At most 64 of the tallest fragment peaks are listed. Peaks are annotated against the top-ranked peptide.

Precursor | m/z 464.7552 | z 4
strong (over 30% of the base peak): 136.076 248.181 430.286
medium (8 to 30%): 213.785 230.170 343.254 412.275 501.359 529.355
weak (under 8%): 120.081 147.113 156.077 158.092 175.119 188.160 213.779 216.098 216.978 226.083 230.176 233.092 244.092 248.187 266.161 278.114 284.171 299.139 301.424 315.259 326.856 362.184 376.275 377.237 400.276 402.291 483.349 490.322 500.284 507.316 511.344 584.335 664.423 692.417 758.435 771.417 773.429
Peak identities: {"immonium Y": 136.08, "b2": 430.29, "whole tag": 230.17, "b3": 529.36, "b1": 343.25, "a3": 501.36, "b2-H2O": 412.28, "a1": 315.26, "y1": 376.28, "b3-H2O": 511.34, "b4": 692.42, "a2": 402.29, "y5": 758.44, "internal-YN": 278.11, "internal-NE-CO": 216.10, "a4": 664.42, "internal-NE": 244.09, "internal-NE-H2O": 226.08}
Plausible peptides: {"[+229.1629]-ISVYYNEASSHK[+229.1629]": 0.99}
Modifications: a TMT 6/10/11-plex tag on the N-terminus and a TMT 6/10/11-plex tag on K12
Mass error: +1.9 ppm
Protein match: Tubulin beta-3 chain (Tubb3, Q9ERD7)
Observed mass: 1854.992 Da
Order not shown by the fragments: Y5-E7, A8-H11

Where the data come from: Sample: Mus musculus. Experimental condition: run type: fraction series; material: hippocampus; time: 12 months of age; extract: RIPA-insoluble fraction (8 M urea, 2% SDS); tmt mix: wild type and N40K transgenic; fraction: 25. The enzyme used for digestion was trypsin. MS2 spectra: HCD, acquired on Q Exactive HF.